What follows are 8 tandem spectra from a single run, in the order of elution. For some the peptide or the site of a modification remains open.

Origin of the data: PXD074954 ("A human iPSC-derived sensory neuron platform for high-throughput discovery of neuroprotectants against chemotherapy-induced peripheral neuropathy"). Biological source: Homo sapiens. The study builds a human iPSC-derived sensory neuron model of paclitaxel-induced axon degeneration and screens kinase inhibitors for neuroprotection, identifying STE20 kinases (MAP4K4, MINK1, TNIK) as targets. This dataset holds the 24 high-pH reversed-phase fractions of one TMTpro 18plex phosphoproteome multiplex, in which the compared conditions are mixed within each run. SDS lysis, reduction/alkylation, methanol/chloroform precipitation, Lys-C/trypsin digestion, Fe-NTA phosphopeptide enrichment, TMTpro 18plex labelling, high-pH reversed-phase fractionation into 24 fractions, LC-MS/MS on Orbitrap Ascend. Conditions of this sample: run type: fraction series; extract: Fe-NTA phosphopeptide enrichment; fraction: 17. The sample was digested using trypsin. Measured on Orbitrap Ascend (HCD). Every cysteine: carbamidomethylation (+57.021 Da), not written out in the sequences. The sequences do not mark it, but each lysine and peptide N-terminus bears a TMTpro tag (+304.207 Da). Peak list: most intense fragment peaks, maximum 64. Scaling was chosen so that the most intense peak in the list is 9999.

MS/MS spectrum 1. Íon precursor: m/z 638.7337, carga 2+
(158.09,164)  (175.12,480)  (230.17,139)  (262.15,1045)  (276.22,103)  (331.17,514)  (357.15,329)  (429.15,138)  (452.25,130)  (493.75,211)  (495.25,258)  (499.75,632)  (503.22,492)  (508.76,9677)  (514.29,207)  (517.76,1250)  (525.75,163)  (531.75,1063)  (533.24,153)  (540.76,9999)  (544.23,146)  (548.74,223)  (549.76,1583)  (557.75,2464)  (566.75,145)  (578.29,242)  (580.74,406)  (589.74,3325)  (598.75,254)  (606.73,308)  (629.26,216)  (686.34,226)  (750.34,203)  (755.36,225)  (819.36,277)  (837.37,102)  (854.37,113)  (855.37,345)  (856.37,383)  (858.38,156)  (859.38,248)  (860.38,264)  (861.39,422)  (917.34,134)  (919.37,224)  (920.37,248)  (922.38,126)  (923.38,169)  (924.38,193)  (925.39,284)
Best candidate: M[Oxidation]GS[Phospho]GDS[Phospho]SR, 0.95
Protein: PHD finger protein 10 (PHF10, Q8WUB8)
Stretches of unproven order: G2-D5
Ions assigned: 175.12 [y1 +R], 262.15 [y2 +S], 429.15 [y3 +S[Phospho]], 452.25 [b1 +M[Oxidation]], 158.09 [y1-17], 331.17 [y3-98], 503.22 [y5-98], 578.29 [b3-98], 750.34 [b5-98], 917.34 [b6-98], 589.74 [prec-98^2], 606.73 [prec-64^2]

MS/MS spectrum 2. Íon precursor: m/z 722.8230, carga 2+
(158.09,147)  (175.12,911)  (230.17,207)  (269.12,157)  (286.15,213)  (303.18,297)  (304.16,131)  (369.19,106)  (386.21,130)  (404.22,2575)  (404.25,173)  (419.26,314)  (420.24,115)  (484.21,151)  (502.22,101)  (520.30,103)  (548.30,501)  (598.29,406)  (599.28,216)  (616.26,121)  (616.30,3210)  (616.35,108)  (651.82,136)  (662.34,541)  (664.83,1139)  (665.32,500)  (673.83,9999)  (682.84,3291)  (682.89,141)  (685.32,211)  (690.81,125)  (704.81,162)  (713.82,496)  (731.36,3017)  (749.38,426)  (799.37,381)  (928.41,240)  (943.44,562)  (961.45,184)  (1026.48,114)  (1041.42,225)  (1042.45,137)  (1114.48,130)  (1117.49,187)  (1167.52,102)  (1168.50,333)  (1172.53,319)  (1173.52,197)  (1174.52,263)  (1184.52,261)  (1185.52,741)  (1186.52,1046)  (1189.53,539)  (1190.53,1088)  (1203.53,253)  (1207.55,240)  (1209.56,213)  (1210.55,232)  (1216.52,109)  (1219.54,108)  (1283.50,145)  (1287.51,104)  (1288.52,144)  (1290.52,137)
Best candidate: NENS[Phospho]PDTQR, 0.99
Protein: Band 4.1-like protein 4A (EPB41L4A, Q9HCS5)
Stretches of unproven order: P5-D6
Ions assigned: 175.12 [y1 +R], 303.18 [y2 +Q], 404.22 [y3 +T], 616.30 [y5 +PD], 419.26 [b1 +N], 548.30 [b2 +E], 662.34 [b3 +N], 1041.42 [b6 +S[Phospho]PD], 158.09 [y1-17], 286.15 [y2-17], 386.21 [y3-18], 502.22 [y4-17], 598.29 [y5-18], 599.28 [y5-17], 685.32 [y6-98], 799.37 [y7-98], 928.41 [y8-98], 731.36 [b4-98], 943.44 [b6-98], 520.30 [a2], 673.83 [prec-98^2], 713.82 [prec-18^2]

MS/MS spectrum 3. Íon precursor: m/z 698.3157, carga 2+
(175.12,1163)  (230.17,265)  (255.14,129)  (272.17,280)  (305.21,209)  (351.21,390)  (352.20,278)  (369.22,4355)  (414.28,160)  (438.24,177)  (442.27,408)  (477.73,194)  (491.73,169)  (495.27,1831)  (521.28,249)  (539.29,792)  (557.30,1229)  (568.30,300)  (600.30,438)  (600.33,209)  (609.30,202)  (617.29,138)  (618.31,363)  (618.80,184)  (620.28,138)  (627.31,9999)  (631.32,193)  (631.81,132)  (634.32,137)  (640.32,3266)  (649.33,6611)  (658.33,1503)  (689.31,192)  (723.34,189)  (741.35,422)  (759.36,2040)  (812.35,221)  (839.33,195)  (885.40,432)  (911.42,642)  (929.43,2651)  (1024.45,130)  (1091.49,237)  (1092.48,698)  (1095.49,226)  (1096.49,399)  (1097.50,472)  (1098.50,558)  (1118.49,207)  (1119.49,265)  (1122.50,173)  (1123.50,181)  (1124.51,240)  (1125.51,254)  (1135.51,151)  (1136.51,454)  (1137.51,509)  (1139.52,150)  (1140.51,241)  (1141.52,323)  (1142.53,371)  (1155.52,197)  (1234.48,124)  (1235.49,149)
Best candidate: HDSDTS[Phospho]PPR, 0.98
Protein: BUD13 homolog (BUD13, Q9BRD0)
Stretches of unproven order: S3-D4, T5-S6
Ions assigned: 175.12 [y1 +R], 272.17 [y2 +P], 369.22 [y3 +P], 839.33 [y7], 442.27 [b1 +H], 557.30 [b2 +D], 759.36 [b4 +SD], 255.14 [y2-17], 351.21 [y3-18], 352.20 [y3-17], 438.24 [y4-98], 539.29 [b2-18], 741.35 [b4-18], 929.43 [b6-98], 414.28 [a1], 649.33 [prec-98^2], 689.31 [prec-18^2], 305.21 [whole tag]

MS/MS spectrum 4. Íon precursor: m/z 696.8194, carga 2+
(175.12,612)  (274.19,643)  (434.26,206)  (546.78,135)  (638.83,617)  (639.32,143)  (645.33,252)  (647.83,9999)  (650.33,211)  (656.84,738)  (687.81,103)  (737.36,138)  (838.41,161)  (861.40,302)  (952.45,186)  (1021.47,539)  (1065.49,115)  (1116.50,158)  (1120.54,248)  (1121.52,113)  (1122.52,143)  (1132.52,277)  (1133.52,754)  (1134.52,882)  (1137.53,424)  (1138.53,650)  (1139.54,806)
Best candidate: ESESTNS[Phospho]VR, 0.99
Protein: Transient receptor potential cation channel subfamily M member 7 (TRPM7, Q96QT4)
Stretches of unproven order: S2-E3
Ions assigned: 175.12 [y1 +R], 274.19 [y2 +V], 434.26 [b1 +E], 650.33 [b3 +SE], 737.36 [b4 +S], 838.41 [b5 +T], 952.45 [b6 +N], 645.33 [y6-98], 861.40 [y8-98], 1021.47 [b7-98], 1120.54 [b8-98], 647.83 [prec-98^2], 687.81 [prec-18^2]

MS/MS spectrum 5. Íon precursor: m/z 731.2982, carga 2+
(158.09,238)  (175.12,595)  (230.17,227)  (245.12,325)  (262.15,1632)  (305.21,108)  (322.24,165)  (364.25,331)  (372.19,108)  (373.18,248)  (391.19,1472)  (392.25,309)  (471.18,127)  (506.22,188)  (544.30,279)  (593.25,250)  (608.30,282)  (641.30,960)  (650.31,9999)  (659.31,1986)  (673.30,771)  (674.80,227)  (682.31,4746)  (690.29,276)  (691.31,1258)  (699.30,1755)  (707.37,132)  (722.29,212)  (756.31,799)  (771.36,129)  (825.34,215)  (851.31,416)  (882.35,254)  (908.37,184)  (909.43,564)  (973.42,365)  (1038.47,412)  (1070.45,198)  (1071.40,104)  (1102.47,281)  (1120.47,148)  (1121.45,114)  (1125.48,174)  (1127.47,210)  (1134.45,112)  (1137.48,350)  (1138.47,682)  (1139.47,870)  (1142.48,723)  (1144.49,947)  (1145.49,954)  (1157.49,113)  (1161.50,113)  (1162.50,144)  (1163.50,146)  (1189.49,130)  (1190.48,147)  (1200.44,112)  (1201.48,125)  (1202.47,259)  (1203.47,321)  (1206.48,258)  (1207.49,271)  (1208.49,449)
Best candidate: SM[Oxidation]S[Phospho]YSDESR, 0.98
Protein: Serine/threonine-protein kinase SMG1 (SMG1, Q96Q15)
Stretches of unproven order: M2-S3
Ions assigned: 175.12 [y1 +R], 262.15 [y2 +S], 391.19 [y3 +E], 506.22 [y4 +D], 593.25 [y5 +S], 756.31 [y6 +Y], 392.25 [b1 +S], 1071.40 [b6], 1200.44 [b7 +E], 158.09 [y1-17], 245.12 [y2-17], 373.18 [y3-18], 825.34 [y7-98], 608.30 [b3-98], 771.36 [b4-98], 973.42 [b6-98], 1102.47 [b7-98], 364.25 [a1], 682.31 [prec-98^2], 699.30 [prec-64^2], 722.29 [prec-18^2], 305.21 [whole tag]

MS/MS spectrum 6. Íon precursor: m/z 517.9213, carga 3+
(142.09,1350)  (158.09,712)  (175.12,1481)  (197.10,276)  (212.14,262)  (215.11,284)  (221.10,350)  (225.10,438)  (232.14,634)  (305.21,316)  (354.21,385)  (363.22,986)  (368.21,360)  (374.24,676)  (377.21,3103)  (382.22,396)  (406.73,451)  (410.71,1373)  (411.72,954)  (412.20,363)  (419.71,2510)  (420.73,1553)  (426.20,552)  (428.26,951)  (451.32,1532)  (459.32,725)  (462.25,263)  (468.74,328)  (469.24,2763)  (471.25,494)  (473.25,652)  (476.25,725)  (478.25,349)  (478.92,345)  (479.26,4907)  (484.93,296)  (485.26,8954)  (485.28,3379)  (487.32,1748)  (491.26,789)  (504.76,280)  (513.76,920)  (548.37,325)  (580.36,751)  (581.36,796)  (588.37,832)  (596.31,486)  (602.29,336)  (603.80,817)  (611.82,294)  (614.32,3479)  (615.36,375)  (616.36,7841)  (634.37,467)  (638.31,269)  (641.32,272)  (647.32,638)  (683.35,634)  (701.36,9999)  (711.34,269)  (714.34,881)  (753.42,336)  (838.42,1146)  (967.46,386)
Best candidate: S[Phospho]LEHSEGPVGR, 0.99
Protein: Solute carrier family 38 member 10 (SLC38A10, Q9HBR0)
Stretches of unproven order: S1-L2, P8-V9
Ions assigned: 175.12 [y1 +R], 232.14 [y2 +G], 428.26 [y4 +PV], 485.28 [y5 +G], 614.32 [y6 +E], 701.36 [y7 +S], 838.42 [y8 +H], 419.71 [y8^2], 967.46 [y9 +E], 714.34 [b3 +S[Phospho]LE], 426.20 [b4^2 +H], 158.09 [y1-17], 215.11 [y2-17], 596.31 [y6-18], 683.35 [y7-18], 410.71 [y8-18^2], 487.32 [b2-98], 616.36 [b3-98], 753.42 [b4-98], 377.21 [b4-98^2], 420.73 [b5-98^2], 513.76 [b7-98^2], 611.82 [b9-98^2], 485.26 [prec-98^3], 197.10 [int HS-28], 225.10 [int HS], 305.21 [whole tag]

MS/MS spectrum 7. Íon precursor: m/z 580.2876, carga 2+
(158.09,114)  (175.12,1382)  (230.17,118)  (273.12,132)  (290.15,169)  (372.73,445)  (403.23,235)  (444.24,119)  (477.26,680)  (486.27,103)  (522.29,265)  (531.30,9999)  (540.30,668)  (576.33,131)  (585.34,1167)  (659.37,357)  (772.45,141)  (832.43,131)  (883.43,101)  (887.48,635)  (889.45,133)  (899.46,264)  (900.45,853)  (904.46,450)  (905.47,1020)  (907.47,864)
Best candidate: GDVT[Phospho]IDR, 0.99
Protein: Pleckstrin homology domain-containing family A member 5 (PLEKHA5, Q9HAU0)
Stretches of unproven order: G1-D2
Ions assigned: 175.12 [y1 +R], 290.15 [y2 +D], 403.23 [y3 +I], 477.26 [b2 +GD], 576.33 [b3 +V], 158.09 [y1-17], 273.12 [y2-17], 486.27 [y4-98], 585.34 [y5-98], 659.37 [b4-98], 772.45 [b5-98], 887.48 [b6-98], 531.30 [prec-98^2]

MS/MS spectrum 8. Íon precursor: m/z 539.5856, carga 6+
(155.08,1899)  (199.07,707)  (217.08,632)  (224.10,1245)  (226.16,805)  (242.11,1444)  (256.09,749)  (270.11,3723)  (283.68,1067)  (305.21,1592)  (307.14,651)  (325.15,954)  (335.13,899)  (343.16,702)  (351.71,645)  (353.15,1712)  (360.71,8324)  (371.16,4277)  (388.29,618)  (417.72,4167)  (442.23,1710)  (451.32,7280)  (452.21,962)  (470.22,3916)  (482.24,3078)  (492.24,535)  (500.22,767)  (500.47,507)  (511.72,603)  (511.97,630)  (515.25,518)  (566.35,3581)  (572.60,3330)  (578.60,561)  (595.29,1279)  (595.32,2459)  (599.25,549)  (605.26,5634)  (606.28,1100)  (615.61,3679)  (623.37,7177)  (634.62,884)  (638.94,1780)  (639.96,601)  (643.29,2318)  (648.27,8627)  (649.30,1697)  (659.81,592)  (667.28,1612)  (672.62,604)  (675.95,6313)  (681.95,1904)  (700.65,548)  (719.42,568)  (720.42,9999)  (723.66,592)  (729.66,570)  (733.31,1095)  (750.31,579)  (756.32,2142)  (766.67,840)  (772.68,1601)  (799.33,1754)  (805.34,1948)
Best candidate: REEDEPEERSGDET[Phospho]PGSEVPGDK, 0.70; alternatively REEDEPEERS[Phospho]GDETPGSEVPGDK, 0.15; alternatively REEDEPEERSGDETPGS[Phospho]EVPGDK, 0.10
Protein: Heterogeneous nuclear ribonucleoprotein U-like protein 2 (HNRNPUL2, Q1KMD3)
Ions assigned, taking the likeliest candidate: 451.32 [y1 +K], 226.16 [y1^2], 566.35 [y2 +D], 283.68 [y2^2], 623.37 [y3 +G], 720.42 [y4 +P], 360.71 [y4^2], 595.32 [y9^2], 417.72 [b4^2], 482.24 [b5^2 +E], 595.29 [b7^2 +PE], 659.81 [b8^2 +E], 492.24 [b9^3 +R], 578.60 [b12^3 +SGD], 681.95 [b14^3 +ET[Phospho]], 733.31 [b16^3 +PG], 805.34 [b18^3 +SE], 351.71 [y4-18^2], 155.08 [int PG], 199.07 [int SE-18], 217.08 [int SE], 224.10 [int PGS-18], 242.11 [int PGS], 270.11 [int PGD], 371.16 [int PGSE], 470.22 [int PGSEV], 305.21 [whole tag]